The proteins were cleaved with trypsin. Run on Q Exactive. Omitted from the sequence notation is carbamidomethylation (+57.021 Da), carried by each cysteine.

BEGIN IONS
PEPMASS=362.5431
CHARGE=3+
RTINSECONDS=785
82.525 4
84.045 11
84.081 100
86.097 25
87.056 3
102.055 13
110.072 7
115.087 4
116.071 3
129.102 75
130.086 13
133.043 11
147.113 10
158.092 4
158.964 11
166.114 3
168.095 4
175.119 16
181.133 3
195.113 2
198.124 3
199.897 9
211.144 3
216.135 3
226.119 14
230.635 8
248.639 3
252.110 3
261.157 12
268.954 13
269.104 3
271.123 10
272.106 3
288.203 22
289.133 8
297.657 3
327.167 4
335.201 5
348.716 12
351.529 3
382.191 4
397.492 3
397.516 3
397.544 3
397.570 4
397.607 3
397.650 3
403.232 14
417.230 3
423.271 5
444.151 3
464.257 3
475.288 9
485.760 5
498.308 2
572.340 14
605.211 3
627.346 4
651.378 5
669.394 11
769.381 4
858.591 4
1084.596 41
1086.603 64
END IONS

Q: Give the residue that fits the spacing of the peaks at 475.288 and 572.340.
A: It works out to 97.052, which fits proline (P) (residue mass 97.053).

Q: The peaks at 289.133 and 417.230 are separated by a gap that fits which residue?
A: The gap comes to 128.097. The residue that fits is lysine (K), residue mass 128.095.

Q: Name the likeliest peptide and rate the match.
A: CKKPPLTNK
Probability correct: 99%
Other candidates: nothing close

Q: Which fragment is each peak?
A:
84.08 K-NH3 immonium
129.10 y_1-H2O
86.10 L/I immonium
572.34 y_5
130.09 y_1-NH3
261.16 y_2
133.04 a_1
669.39 y_6
271.12 b_2-H2O
147.11 y_1
475.29 y_4
289.13 b_2
335.20 y_6²⁺
651.38 y_6-H2O
272.11 b_2-NH3
417.23 b_3
297.66 b_5-NH3²⁺
248.64 b_4-H2O²⁺
87.06 N immonium